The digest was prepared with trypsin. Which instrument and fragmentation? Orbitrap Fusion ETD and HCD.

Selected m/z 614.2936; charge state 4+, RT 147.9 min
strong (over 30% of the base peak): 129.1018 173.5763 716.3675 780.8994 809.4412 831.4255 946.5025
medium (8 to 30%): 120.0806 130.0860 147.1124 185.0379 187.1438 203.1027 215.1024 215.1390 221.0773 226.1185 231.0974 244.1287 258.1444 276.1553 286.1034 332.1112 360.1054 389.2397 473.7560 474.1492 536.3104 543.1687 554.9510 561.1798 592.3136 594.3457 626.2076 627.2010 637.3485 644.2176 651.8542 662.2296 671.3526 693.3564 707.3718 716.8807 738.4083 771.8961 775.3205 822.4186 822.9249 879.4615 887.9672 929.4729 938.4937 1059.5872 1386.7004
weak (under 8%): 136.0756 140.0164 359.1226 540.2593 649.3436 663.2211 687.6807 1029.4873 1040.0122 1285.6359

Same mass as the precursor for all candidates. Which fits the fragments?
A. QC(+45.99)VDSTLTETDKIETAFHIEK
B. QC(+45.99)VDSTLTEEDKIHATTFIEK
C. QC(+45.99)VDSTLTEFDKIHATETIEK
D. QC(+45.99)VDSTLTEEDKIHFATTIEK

B.

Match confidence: confident
Fragment annotation: 120.08: F immonium | 129.10: y(1)-H2O | 130.09: y(1)-NH3 | 147.11: y(1) | 187.14: int. TL-CO | 203.10: int. TT | 215.10: int. VD | 215.14: int. TL | 231.10: int. TE | 244.13: int. DK | 258.14: y(2)-H2O | 276.16: y(2) | 359.12: b(3)-H2O | 360.11: b(3)-NH3 | 389.24: y(3) | 473.76: y(8)²⁺ | 474.15: b(4)-H2O | 536.31: y(4) | 561.18: b(5)-H2O | 592.31: y(15)³⁺ | 594.35: y(10)²⁺ | 637.35: y(5) | 651.85: y(11)²⁺ | 662.23: b(6)-H2O | 663.22: b(6)-NH3 | 693.36: y(18)³⁺ | 707.37: y(12)-H2O²⁺ | 738.41: y(6) | 771.90: y(13)-H2O²⁺ | 775.32: b(7)-H2O | 780.90: y(13)²⁺ | 809.44: y(7) | 822.42: y(14)-H2O²⁺ | 822.92: y(14)-H2O²⁺ isotope | 831.43: y(14)²⁺ | 879.46: y(15)-NH3²⁺ | 887.97: y(15)²⁺ | 929.47: y(8)-NH3 | 938.49: y(16)²⁺ | 946.50: y(8) | 1059.59: y(9)